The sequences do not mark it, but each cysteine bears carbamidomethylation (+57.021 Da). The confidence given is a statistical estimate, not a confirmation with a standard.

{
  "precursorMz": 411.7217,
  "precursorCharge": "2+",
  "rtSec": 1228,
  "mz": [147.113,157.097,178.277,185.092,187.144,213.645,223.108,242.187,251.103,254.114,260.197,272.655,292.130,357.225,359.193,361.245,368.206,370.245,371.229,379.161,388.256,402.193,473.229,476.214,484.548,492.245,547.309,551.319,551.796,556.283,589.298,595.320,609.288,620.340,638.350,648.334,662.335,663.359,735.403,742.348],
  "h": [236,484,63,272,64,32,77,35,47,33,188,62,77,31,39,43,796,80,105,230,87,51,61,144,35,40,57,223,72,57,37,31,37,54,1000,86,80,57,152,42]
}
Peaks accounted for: y1 147.113; y2 260.197; y3 388.256; y4 551.319; y5 638.350; y6 735.403; y6++ 368.206; b2 185.092; y2-H2O 242.187; y3-H2O 370.245; y3-NH3 371.229; y5-H2O 620.340; b3-H2O 254.114; a2 157.097; internal-SY-CO 223.108; internal-SY 251.103; internal-YQ 292.130; internal-SYQ 379.161; internal-PSYQ 476.214; internal-SYQI 492.245; internal-PSYQI 589.298
Peptide call: SPSYQIK
Probability correct: 99%
Runners-up: none close
PTMs: none | Formula: C37H59N9O12 | Monoisotopic mass: 821.4283 Da | Mass error: +0.6 ppm | Explained intensity: 81% | Cleavages seen: 6 of 6 | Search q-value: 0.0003

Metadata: The study covers Homo sapiens and Mus musculus. Conditions of this sample: genotype: JMJD5 wild type. Enzyme used for proteolysis: trypsin. Mass spectrometer: Orbitrap Fusion Lumos. Fragmentation method: HCD.